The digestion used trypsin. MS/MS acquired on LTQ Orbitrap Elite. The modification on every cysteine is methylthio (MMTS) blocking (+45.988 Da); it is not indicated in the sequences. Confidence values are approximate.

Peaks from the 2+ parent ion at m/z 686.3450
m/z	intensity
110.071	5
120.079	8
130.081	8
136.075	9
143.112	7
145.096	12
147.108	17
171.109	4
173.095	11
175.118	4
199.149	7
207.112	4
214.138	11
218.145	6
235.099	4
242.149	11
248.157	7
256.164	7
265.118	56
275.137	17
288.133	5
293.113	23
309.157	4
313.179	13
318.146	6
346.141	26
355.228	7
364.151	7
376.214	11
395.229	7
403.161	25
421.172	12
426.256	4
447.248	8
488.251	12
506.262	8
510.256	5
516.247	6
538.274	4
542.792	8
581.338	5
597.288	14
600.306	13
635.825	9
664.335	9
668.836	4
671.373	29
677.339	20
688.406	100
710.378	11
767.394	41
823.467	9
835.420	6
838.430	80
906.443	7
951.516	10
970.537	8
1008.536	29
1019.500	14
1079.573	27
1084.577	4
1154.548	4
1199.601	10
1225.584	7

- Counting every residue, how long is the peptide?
  Peptide length = 13 residues.

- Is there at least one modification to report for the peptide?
  None.

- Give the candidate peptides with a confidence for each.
  - EYAGIAGLSDFTK (prob. 99%)

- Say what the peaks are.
  838.430: y8+
265.118: a2+
767.394: y7+
1008.536: y10+
1079.573: y11+
346.141: b3-H2O+
403.161: b4-H2O+
293.113: b2+
677.339: precursor-H2O++
597.288: y5+
421.172: b4+
242.149: int AGI
710.378: y6+
951.516: y9+
136.075: immonium Y
120.079: immonium F
395.229: y3+
1225.584: b12+
248.157: y2+
364.151: b3+
516.247: b5-H2O+
510.256: y4+

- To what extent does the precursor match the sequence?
  Theoretical m/z 686.3432; mass error +2.7 ppm.

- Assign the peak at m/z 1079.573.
  At m/z 1079.573 the ion is y11+, which denotes the last 11 residues (AGIAGLSDFTK), charge 1+.

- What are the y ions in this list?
  y2, y3, y4, y5, y6, y7, y8, y9, y10 and y11.

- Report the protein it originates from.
  Aspartate aminotransferase, mitochondrial (A0A183GUX6), residues 34 to 46; it is shared, with other genes numbering 1.